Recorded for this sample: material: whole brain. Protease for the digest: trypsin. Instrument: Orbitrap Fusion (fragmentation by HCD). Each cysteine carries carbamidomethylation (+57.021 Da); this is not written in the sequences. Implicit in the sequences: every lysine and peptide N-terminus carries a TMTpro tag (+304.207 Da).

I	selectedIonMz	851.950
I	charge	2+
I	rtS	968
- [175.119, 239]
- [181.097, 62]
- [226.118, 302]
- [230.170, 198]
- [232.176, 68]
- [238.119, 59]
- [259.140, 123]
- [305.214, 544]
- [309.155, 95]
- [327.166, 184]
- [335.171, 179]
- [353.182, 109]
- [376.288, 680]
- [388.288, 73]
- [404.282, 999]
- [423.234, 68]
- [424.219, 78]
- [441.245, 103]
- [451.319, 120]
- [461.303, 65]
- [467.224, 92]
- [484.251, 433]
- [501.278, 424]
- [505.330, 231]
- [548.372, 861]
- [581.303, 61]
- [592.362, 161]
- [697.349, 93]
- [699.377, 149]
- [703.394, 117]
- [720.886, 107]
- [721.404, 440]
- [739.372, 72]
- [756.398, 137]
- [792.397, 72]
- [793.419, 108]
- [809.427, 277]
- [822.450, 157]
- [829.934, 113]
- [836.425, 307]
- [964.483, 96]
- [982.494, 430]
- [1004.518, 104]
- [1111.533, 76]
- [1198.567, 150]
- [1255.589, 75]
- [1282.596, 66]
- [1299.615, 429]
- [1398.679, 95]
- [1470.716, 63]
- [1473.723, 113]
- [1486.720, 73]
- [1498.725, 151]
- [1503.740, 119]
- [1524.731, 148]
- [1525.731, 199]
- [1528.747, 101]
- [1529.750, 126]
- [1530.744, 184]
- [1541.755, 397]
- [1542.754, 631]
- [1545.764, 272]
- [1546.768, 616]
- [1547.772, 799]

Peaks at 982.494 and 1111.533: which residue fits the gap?
Gap of 129.039 observed, consistent with residue mass 129.043 for glutamate (E).

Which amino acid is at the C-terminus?
The residue is arginine (R).

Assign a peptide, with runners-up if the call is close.
1. VTSEEPGPTPQTR (almost certain, 98%)

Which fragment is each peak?
175.119 y1, 226.118 int. PQ, 259.140 y2-17, 305.214 intact tag, 309.155 int. TPQ-18, 327.166 int. TPQ, 353.182 int. PGPT, 376.288 a1, 404.282 b1, 424.219 int. PTPQ, 484.251 y4-17, 501.278 y4, 505.330 b2, 592.362 b3, 699.377 y6, 703.394 b4-18, 721.404 b4, 739.372 y7-17, 756.398 y7, 836.425 y8-17, 964.483 y9-18, 982.494 y9, 1004.518 b7, 1111.533 y10, 1198.567 y11, 1282.596 y12-17, 1299.615 y12

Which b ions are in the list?
b1, b2, b3, b4 and b7.

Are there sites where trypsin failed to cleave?
There are none.

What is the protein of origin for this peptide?
Enhancer trap locus 4 (Etl4, A0A8I6GEH8), residues 1137 to 1149; the same sequence is also encoded elsewhere (other genes: 1).

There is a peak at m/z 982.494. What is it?
m/z 982.494 = y9; the last 9 residues (EPGPTPQTR), charge 1+.